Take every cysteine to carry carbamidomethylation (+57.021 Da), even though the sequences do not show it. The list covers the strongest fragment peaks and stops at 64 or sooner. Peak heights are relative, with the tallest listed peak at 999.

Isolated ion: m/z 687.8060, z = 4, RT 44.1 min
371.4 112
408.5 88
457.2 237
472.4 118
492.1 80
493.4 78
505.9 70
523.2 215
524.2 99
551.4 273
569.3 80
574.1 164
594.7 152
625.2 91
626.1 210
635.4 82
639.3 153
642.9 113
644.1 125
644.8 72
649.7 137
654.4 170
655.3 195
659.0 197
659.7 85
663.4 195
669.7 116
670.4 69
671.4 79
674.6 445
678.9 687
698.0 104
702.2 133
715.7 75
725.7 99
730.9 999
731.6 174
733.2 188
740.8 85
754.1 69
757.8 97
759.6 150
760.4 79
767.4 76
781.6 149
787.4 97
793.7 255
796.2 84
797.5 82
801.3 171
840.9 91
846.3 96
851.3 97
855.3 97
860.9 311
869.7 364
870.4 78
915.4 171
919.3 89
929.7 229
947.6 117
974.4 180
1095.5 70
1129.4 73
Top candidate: GRS[Phospho]PS[Phospho]PLGVGSETFREEGGESTPVR [99%]
Theoretical neutral mass: 2747.1953 Da | Share of listed intensity explained: 27% | Backbone bonds with an ion: 9 of 24 | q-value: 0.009 | Protein: Microtubule cross-linking factor 1 (Mtcl1, Q3UHU5) | Location: 1797-1821 | Protein's organism: Mus musculus | Observed mass: 2747.195 Da | Order not fixed by the main ion series: G1-S5, P6-L7, T13-E20, T22-R25
What each peak is: b20+++ at 730.9, y16++ at 869.7, prec-H3PO4++++ at 663.4, y13++ at 733.2, y20+++ at 702.2, y4 at 472.4, y18++ at 947.6, b12++ at 642.9, b7 at 855.3, y15++ at 840.9, y17++ at 919.3, y14++ at 797.5, y6-NH3 at 671.4, b20++ at 1095.5, y6-H2O at 670.4

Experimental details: The sample analysed here came from Mus musculus. Proteolysis was carried out with trypsin. Fragment spectra were generated by CID and measured on LTQ Orbitrap. Fragments were measured at unit resolution, so match them within 0.5 m/z.